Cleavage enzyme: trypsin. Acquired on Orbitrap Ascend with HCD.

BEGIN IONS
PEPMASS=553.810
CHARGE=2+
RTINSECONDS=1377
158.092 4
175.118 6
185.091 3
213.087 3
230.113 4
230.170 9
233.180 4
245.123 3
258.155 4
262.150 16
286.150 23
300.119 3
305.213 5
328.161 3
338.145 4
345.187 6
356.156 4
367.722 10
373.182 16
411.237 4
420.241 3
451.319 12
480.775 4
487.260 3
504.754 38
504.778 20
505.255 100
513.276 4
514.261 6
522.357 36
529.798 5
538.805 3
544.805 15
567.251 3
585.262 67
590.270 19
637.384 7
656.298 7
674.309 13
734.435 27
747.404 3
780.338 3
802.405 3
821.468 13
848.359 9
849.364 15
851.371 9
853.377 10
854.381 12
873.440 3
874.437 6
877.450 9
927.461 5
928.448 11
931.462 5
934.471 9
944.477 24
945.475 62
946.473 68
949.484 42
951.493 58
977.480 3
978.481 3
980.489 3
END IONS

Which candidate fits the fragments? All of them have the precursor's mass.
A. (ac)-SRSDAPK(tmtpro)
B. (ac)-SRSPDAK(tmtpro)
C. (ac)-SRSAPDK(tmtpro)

(ac)-SRSPDAK(tmtpro), choice B. Matched b and y ions by option: 8 for A, 11 for B and 8 for C.

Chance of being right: 0.99
Fragment ions: a(2) (258.16) | b(2) (286.15) | SPD internal (300.12) | whole tag (305.21) | a(3) (345.19) | b(3)-NH3 (356.16) | y(4)(2+) (367.72) | b(3) (373.18) | y(5)(2+) (411.24) | y(1) (451.32) | y(6)-NH3(2+) (480.78) | y(2) (522.36) | precursor-H2O(2+) (544.81) | b(5)-H2O (567.25) | b(5) (585.26) | y(3) (637.38) | b(6) (656.30) | y(4) (734.44) | y(5) (821.47)